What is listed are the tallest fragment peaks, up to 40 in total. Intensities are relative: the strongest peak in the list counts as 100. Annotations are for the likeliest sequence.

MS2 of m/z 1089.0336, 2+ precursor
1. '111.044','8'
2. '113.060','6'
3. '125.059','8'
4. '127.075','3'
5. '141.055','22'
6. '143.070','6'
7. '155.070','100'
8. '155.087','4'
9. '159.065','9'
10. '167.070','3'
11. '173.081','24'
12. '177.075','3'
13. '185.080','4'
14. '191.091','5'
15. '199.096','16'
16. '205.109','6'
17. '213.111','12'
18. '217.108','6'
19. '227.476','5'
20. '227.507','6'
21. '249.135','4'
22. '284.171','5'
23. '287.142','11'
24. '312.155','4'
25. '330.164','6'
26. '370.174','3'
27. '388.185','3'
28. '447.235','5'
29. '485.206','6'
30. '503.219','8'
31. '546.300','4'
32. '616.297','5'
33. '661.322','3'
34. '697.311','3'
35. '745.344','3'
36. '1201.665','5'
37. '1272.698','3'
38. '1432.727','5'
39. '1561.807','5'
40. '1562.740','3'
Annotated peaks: 284.171 y2+, 287.142 b2+, 370.174 b3-H2O+, 388.185 b3+, 447.235 y3+, 485.206 b4-H2O+, 503.219 b4+, 546.300 y4+, 616.297 b5+, 661.322 y5+, 745.344 b6+, 1201.665 y10+, 1272.698 y11+, 1432.727 y12+
What it could be:
#1 [Acetyl]-MLTDLEC[Carbamidomethyl]AINSLIDVYHK	secure
Modifications: acetylation on the N-terminus and carbamidomethylation on C7 | Molecular formula: C95H153N23O31S2 | Monoisotopic mass: 2176.0544 Da | Explained intensity: 20% | Cleavages seen: 11 of 17 | Precursor neutral mass: 2176.053 Da | Order not shown by the fragments: M1-L2, I9-I13, H17-K18

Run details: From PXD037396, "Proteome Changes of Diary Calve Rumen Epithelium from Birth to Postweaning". Material from Bos taurus was analysed. Sample conditions: strain: Holstein; material: rumen epithelium. Digestion was done with trypsin. The peptide ions were fragmented by HCD; the mass spectrometer was Q Exactive HF.